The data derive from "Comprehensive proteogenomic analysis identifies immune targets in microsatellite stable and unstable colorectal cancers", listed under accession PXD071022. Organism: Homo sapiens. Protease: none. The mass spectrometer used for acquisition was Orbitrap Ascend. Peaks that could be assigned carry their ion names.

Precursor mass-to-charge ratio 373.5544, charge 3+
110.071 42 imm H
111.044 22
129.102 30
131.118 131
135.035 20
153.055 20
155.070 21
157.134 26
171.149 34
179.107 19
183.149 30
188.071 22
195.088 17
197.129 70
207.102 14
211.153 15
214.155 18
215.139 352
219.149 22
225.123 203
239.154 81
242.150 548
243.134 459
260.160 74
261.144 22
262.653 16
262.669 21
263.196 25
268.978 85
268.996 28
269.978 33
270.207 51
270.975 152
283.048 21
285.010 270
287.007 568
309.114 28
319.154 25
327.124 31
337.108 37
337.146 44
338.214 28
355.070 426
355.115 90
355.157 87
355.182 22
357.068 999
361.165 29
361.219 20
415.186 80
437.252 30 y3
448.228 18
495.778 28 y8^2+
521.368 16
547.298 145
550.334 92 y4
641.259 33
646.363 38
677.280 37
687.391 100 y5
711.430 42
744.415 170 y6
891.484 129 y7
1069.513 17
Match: KVFGHIRVY (confidence 0.90)
Chemical formula: C54H83N15O11 | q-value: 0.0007 | Taxon: Homo sapiens | Neutral mass: 1117.641 Da | Order not shown by the fragments: R7-Y9